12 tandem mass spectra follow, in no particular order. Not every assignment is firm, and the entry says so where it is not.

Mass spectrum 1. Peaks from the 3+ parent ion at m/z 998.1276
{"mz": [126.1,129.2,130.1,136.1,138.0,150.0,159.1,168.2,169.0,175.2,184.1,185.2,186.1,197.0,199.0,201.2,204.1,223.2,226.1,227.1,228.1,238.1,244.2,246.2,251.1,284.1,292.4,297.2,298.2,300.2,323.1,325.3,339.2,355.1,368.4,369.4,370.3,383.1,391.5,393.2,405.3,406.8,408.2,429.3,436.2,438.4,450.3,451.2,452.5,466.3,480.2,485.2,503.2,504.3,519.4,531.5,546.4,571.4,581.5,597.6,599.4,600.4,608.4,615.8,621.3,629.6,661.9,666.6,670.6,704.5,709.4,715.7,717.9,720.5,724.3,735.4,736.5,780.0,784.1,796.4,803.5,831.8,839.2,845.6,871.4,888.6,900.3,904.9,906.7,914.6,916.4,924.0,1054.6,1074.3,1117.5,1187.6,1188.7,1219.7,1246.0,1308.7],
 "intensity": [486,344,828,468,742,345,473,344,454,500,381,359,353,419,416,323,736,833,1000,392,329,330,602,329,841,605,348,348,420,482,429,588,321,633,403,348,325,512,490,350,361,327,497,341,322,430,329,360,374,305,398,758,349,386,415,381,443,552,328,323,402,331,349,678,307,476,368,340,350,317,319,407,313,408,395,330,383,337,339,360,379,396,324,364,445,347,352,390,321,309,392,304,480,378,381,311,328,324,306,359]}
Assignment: unknown

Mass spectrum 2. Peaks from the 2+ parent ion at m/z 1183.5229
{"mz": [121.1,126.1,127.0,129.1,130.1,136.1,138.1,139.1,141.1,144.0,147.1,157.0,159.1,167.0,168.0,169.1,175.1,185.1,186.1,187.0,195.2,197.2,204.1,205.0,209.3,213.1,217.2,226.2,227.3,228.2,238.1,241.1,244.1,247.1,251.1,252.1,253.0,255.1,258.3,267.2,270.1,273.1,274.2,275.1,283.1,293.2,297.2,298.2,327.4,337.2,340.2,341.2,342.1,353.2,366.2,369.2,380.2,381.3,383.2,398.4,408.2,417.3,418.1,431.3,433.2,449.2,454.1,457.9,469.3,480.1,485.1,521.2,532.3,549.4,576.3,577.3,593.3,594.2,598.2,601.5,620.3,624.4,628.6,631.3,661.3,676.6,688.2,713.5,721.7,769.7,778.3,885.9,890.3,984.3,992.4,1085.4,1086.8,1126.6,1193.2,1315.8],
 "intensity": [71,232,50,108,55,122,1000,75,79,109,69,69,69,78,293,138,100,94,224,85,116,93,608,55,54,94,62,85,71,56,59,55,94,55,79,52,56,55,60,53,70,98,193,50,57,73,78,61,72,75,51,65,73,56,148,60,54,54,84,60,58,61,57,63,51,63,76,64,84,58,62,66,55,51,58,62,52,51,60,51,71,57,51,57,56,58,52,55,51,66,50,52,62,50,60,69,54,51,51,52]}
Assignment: unidentified

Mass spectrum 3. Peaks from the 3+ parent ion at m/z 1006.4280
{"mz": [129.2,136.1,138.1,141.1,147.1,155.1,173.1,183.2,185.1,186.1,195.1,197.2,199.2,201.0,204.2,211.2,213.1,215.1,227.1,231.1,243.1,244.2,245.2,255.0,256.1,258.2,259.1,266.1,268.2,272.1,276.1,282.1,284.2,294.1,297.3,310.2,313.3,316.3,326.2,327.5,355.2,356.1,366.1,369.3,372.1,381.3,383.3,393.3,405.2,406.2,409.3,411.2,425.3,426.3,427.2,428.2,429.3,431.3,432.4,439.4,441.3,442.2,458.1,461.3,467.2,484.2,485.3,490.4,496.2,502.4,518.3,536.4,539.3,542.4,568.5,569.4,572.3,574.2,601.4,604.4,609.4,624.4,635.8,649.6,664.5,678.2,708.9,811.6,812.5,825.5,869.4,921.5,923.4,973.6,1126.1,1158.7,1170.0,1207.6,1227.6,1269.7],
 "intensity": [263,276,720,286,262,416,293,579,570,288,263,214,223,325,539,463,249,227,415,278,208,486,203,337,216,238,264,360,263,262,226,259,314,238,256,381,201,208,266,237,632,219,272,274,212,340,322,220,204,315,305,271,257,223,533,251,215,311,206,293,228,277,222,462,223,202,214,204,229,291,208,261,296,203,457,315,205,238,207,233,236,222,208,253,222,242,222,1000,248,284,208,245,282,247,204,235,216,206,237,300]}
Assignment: not identified

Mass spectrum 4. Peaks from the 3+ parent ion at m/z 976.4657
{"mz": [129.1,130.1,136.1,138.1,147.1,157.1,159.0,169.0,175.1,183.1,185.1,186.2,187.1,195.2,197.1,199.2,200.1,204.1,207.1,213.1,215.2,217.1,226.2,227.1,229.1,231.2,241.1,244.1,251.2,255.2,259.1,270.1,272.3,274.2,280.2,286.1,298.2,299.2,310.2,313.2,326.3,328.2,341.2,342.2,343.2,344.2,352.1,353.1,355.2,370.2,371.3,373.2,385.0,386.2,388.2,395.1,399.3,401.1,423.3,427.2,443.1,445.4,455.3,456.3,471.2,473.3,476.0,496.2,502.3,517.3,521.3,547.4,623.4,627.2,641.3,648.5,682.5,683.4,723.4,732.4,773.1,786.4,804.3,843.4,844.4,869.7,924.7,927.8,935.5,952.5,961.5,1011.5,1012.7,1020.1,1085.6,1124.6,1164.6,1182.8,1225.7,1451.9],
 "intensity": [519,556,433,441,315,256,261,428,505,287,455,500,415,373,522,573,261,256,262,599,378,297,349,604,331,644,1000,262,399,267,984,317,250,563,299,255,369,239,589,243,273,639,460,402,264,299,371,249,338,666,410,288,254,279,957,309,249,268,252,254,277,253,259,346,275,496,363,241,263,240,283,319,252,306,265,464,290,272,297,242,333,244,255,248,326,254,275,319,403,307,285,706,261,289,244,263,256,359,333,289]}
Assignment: no reliable match

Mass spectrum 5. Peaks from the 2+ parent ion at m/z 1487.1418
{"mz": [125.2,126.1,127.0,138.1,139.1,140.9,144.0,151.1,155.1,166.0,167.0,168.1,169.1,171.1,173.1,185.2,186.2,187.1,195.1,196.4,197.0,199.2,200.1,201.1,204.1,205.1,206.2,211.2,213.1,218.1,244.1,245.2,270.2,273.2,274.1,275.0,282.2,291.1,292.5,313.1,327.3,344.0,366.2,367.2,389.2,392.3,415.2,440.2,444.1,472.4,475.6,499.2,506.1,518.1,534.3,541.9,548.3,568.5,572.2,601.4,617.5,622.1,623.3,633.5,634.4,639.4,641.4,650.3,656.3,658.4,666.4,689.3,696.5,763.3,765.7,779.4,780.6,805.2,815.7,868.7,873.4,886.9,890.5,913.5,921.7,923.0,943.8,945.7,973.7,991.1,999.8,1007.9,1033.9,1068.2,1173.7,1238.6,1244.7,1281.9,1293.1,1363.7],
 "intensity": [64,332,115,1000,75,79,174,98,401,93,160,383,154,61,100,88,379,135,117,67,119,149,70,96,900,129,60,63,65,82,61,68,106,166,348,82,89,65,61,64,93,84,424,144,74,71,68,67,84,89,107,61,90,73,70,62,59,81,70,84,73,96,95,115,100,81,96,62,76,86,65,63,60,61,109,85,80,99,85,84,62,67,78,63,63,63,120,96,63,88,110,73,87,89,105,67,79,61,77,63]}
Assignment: no peptide assigned

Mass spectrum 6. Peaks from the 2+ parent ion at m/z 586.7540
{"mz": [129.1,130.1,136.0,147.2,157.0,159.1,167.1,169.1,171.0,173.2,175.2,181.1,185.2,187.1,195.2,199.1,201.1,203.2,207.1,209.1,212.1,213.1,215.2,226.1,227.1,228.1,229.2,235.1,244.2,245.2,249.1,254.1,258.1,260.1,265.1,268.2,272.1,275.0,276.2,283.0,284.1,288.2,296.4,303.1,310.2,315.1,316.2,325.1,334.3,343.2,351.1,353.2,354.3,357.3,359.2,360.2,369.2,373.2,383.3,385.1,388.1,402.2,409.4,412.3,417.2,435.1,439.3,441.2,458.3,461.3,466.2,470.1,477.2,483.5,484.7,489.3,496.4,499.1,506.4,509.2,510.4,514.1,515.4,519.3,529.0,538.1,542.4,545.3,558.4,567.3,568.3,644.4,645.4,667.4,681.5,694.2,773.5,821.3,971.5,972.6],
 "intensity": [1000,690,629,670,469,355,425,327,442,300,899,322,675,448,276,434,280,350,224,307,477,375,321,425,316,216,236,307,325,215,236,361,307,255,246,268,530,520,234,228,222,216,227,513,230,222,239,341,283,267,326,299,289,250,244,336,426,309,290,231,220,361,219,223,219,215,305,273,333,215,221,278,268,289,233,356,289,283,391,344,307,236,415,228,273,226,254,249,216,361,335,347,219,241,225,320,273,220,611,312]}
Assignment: unidentified

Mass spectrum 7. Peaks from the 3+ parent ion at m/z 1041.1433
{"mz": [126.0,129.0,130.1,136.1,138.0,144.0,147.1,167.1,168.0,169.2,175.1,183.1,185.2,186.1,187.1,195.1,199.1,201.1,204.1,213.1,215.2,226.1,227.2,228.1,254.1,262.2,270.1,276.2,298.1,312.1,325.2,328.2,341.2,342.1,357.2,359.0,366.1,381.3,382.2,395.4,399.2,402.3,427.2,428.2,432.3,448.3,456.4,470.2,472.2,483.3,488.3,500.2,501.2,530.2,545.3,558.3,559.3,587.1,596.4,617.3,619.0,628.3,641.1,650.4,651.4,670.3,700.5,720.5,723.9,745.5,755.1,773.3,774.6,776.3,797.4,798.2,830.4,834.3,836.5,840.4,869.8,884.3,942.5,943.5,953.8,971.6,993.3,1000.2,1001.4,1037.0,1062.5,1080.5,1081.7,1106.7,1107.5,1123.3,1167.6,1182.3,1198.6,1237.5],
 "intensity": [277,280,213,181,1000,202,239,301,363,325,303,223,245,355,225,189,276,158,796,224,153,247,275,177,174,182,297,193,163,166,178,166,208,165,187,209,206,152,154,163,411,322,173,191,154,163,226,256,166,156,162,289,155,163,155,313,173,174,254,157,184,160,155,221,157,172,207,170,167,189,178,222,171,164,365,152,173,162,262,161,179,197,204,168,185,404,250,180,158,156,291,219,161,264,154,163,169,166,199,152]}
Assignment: SLGYHSGAGYSPDGVEPIS[Phospho]PVSSPSLTHDK (fairly high)
Modified residues: phosphorylation on S19 | Cleavages seen: 15 of 29 | Order not fixed by the main ion series: S1-L2, G3-H5, S6-A8, P12-S19, P20-V21, S25-L26
Explained peaks:
399.2 y3
971.6 y9
797.4 y7
558.3 b5
500.2 y4
129.0 y1-H2O
993.3 b10
147.1 y1
183.1 b2-H2O
773.3 b8
1080.5 b11
700.5 y6
884.3 y8
262.2 y2
136.1 immonium Y
830.4 b9
1167.6 y11
201.1 b2
382.2 y3-NH3
798.2 y7 iso1

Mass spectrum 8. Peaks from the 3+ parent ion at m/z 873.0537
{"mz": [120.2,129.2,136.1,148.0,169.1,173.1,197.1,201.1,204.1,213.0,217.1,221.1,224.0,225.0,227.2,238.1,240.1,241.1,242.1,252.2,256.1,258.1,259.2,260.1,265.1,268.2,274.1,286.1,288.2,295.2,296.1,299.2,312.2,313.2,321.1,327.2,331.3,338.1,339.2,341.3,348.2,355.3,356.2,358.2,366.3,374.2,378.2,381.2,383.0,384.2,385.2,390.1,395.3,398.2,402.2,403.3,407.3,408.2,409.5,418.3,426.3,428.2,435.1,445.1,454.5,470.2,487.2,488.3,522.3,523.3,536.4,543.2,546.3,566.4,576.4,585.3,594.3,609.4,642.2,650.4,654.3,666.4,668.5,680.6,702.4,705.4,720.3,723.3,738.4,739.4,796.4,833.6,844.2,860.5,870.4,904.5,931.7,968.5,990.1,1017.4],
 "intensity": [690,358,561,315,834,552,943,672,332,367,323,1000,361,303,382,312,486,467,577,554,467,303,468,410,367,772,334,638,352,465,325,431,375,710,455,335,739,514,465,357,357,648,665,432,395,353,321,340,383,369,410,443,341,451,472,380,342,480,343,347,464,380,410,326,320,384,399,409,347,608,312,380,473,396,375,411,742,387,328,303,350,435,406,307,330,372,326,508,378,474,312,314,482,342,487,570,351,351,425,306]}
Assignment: unknown

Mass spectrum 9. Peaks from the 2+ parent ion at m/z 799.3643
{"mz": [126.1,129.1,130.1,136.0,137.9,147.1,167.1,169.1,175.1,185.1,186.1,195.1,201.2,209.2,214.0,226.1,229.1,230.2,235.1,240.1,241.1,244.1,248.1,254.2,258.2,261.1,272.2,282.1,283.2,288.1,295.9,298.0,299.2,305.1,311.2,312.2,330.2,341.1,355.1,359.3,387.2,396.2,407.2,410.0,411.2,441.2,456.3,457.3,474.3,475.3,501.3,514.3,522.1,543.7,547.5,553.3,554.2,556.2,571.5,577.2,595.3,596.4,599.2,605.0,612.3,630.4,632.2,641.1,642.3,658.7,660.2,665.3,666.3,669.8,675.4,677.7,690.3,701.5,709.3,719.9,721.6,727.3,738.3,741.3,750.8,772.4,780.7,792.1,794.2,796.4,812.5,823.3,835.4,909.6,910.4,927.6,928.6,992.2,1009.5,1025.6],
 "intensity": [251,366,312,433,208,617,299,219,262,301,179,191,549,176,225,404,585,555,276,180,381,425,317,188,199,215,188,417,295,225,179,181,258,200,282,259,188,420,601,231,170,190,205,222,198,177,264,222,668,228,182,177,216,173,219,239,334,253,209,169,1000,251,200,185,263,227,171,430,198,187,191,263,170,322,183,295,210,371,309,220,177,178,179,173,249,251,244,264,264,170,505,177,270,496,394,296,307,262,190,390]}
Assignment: no reliable match

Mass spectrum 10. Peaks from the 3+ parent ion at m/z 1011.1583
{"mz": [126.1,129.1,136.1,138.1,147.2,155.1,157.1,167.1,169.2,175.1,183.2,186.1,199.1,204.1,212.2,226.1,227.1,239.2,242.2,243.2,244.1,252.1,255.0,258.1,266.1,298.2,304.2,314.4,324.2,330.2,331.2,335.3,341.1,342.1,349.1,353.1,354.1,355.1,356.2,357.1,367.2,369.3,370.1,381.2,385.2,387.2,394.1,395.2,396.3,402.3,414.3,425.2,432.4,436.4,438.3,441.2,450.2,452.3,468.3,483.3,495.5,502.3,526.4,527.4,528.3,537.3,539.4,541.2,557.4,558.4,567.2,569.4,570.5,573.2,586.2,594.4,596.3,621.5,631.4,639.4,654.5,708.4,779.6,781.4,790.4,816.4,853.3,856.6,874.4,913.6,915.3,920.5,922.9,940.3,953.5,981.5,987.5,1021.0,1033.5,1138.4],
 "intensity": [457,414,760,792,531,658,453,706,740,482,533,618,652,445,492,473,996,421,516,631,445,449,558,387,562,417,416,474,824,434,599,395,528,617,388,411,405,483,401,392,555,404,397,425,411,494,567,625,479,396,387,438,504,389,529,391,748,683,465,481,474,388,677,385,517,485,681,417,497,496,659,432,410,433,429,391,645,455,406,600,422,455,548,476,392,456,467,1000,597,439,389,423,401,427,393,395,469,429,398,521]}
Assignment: unassigned

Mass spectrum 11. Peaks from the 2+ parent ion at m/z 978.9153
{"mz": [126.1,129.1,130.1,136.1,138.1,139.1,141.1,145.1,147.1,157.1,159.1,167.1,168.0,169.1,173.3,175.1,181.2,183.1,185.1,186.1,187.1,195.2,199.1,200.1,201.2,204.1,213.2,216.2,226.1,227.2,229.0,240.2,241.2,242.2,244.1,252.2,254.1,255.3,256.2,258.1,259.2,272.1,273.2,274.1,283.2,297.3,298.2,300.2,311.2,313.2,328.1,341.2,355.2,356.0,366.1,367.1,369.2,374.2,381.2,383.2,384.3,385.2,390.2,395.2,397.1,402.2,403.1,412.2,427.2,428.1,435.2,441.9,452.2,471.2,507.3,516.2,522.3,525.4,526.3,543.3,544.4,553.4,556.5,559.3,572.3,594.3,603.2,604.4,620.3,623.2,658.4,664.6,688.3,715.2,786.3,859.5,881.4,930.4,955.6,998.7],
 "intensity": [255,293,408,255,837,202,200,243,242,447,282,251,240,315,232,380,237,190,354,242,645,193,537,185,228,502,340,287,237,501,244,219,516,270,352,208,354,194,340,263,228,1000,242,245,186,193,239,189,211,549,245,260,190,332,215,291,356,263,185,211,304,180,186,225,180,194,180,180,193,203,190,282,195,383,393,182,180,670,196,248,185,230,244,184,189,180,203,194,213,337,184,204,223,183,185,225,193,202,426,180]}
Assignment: GESGVPEEDTGLYPSS[Phospho]PR (fairly high); alternatively GESGVPEEDTGLYPS[Phospho]SPR (very low)
Too few site-determining ions to place the modification firmly.
Modified residues: phosphorylation on S16 | Cleavages seen: 6 of 17 | Order not fixed by the main ion series: G1-E2, G4-L12, P14-S16
Explained peaks (best match):
272.1 y2
187.1 b2
313.2 b4-H2O
157.1 y1-H2O
175.1 y1
254.1 y2-H2O
623.2 y5
169.1 b2-H2O
159.1 a2
341.2 y3-H3PO4
136.1 immonium Y
274.1 b3
688.3 y6-H3PO4
428.1 y4-H3PO4
402.2 a5
881.4 y7-H2O
786.3 y6
412.2 b5-H2O

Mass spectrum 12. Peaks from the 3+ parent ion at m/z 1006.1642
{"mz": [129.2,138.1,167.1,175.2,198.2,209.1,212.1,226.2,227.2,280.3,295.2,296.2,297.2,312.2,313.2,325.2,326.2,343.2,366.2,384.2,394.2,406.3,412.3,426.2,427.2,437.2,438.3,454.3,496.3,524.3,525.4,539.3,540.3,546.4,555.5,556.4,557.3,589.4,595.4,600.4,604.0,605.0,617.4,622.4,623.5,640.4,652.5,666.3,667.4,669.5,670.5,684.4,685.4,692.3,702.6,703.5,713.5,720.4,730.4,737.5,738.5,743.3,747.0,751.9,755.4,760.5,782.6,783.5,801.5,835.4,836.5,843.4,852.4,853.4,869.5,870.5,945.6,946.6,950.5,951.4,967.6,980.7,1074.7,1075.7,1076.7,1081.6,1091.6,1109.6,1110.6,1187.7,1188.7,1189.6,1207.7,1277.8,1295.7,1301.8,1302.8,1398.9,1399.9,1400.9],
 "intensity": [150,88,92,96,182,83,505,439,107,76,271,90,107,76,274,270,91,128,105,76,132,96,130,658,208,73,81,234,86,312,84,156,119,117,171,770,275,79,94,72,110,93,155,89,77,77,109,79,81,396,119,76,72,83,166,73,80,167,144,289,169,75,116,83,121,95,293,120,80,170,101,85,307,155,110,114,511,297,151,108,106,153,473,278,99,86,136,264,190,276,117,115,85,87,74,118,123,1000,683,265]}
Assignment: GERT[Phospho]PVDDKEPQSVPNIEYLLPNIGR (fairly high)
Modified residues: phosphorylation on T4 | Cleavages seen: 16 of 25 | Order not fixed by the main ion series: G1-R3, P5-V6, K9-E10, P11-S13, P22-G25
Explained peaks:
1398.9 y12
556.4 y5
1399.9 y12 iso1
426.2 b4-H3PO4
945.6 y8
1074.7 y9
669.5 y6
524.3 b4
852.4 b8-H3PO4
946.6 y8 iso1
782.6 y7
737.5 b7-H3PO4
1075.7 y9 iso1
1187.7 y10
557.3 y5 iso1
427.2 b4-H3PO4 iso1
555.5 b10-H3PO4++
835.4 b7
738.5 b7-H3PO4 iso1
720.4 b6
539.3 y5-NH3
853.4 b8-H3PO4 iso1
980.7 b9-H3PO4
950.5 b8
1091.6 y19++
343.2 b3
783.5 y7 iso1
670.5 y6 iso1
1301.8 y11
1188.7 y10 iso1
604.0 b11-H3PO4++
951.4 b8 iso1
836.5 b7 iso1
175.2 y1
760.5 b13++
622.4 b6-H3PO4
496.3 a4
1207.7 b10
525.4 b4 iso1
713.5 b19-H3PO4+++
312.2 b6-H3PO4++

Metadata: This sample is of Mus musculus origin. The instrument was Orbitrap Fusion Lumos. Fragment masses are of low resolution, good to about 0.5 m/z.